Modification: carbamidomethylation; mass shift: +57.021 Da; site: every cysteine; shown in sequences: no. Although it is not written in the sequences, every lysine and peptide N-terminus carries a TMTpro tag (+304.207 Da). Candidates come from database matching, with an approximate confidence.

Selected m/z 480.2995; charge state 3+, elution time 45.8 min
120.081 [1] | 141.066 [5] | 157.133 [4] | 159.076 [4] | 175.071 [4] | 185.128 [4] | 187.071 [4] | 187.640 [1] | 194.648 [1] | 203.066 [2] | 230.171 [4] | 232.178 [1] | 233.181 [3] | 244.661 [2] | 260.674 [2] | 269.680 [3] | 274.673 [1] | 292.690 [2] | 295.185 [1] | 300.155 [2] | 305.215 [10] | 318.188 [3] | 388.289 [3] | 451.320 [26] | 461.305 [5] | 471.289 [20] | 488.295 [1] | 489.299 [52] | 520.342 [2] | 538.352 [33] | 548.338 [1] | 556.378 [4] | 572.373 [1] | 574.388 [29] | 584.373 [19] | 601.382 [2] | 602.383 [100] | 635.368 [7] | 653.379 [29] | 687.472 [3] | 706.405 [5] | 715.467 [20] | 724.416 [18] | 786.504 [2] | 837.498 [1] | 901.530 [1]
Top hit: PSLLADSK - very high, 99%
Calculated monoisotopic mass: 1437.8688 Da; Error: +5.4 ppm; Bond coverage: 6 of 7; From protein: Pre-mRNA-processing-splicing factor 8 (PRPF8, Q6P2Q9); Location: 1642-1649; Species: Homo sapiens; Measured neutral mass: 1437.877 Da; Residues whose order the peaks leave open: P1-S2
Assignments:
157.13 → internal-LA-CO
159.08 → internal-AD-CO
175.07 → internal-DS-CO
185.13 → internal-LA
187.07 → internal-AD
203.07 → internal-DS
260.67 → y2-H2O²⁺
269.68 → y2²⁺
300.16 → internal-LAD
305.22 → intact tag
318.19 → y3-H2O²⁺
451.32 → y1
461.31 → a2
471.29 → b2-H2O
489.30 → b2
520.34 → y2-H2O
538.35 → y2
574.39 → a3
584.37 → b3-H2O
602.38 → b3
635.37 → y3-H2O
653.38 → y3
687.47 → a4
706.41 → y4-H2O
715.47 → b4
724.42 → y4
786.50 → b5
837.50 → y5
901.53 → b6

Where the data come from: The sample was obtained from Homo sapiens. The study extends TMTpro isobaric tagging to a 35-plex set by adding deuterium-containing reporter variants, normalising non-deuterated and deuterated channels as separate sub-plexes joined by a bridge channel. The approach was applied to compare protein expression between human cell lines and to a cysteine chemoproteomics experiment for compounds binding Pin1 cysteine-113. The sample: material: cells. The peptides result from digestion with trypsin. Acquired with HCD fragmentation.